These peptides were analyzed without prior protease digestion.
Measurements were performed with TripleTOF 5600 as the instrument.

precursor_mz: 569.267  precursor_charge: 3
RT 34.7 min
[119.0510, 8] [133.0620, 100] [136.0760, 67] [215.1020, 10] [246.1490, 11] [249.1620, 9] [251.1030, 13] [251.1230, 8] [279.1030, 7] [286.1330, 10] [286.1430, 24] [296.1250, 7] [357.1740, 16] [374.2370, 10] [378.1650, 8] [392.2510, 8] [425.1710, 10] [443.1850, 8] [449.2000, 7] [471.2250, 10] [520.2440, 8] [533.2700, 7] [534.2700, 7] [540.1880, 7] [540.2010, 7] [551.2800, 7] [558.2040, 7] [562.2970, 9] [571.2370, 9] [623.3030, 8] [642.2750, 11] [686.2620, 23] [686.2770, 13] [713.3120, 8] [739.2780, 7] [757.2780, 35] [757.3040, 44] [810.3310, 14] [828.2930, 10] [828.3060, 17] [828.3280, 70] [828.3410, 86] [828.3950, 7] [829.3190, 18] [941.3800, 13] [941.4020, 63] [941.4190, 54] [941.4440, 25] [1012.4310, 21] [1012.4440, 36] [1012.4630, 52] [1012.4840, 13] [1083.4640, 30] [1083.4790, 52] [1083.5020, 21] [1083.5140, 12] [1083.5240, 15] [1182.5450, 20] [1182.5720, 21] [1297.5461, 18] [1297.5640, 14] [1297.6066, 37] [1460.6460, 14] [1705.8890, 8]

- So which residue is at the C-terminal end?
  Asparagine (N).

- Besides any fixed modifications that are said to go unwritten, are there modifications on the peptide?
  None to report.

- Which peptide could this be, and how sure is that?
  {"DPDTEQAALAAVDYIN": "99%"}

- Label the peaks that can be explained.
  133.0620 -> y1, 136.0760 -> imm. Y, 215.1020 -> internal-VD, 246.1490 -> y2, 286.1430 -> internal-AVD, 378.1650 -> internal-VDY, 540.1880 -> b5-18, 558.2040 -> b5, 571.2370 -> internal-PDTEQ, 623.3030 -> y5, 642.2750 -> internal-PDTEQA, 686.2620 -> b6, 739.2780 -> b7-18, 757.3040 -> b7, 810.3310 -> b8-18, 828.3410 -> b8, 941.4190 -> b9, 1012.4630 -> b10, 1083.5020 -> b11, 1182.5720 -> b12, 1297.6066 -> b13, 1460.6460 -> b14

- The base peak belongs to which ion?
  m/z 133.0620 is identified as y1, representing the last residue (N), charge 1+.

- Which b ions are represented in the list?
  b5, b6, b7, b8, b9, b10, b11, b12, b13 and b14.